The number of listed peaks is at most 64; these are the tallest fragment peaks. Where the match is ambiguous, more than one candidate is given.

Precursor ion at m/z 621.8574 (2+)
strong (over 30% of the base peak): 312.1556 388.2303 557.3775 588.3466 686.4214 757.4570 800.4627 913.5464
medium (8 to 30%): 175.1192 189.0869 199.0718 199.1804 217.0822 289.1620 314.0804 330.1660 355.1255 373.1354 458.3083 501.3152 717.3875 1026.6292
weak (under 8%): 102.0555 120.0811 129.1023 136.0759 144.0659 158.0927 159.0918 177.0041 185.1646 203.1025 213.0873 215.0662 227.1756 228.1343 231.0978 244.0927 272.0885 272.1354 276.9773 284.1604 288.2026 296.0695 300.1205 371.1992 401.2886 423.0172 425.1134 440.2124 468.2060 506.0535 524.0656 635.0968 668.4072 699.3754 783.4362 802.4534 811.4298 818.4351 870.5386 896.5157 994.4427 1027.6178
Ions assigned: immonium E (102.0555) | y1-NH3 (158.0927) | y1 (175.1192) | a2 (189.0869) | b2-H2O (199.0718) | int LL-CO (199.1804) | b2 (217.0822) | int LL (227.1756) | int LN (228.1343) | int NE (244.0927) | y2 (288.2026) | b3-H2O (312.1556) | b3 (330.1660) | y3 (401.2886) | y4 (458.3083) | y5 (557.3775) | y6-H2O (668.4072) | y6 (686.4214) | y7-NH3 (783.4362) | y7 (800.4627) | y8-NH3 (896.5157) | y8 (913.5464) | y9 (1026.6292)
Peptide call: DTLLNEVGLLR (prob. 0.99)
Mods: none | Precursor mass error: +1.8 ppm | Bonds covered: 9 of 10 | Protein match: Paraflagellar rod component Par4, putative (Tb05.45E22.830, Q57Z01) | Position in protein: 102-112 | Residues whose order the peaks leave open: D1-T2

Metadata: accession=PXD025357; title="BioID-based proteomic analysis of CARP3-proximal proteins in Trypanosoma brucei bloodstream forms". The sample analysed here came from Trypanosoma brucei. Sample details: material: cells; time: bloodstream form. Proteins were subjected to digestion with trypsin. Spectra from Q Exactive. Peaks come from MaxQuant's processed lists, in which most multiply charged fragments are given as 1+.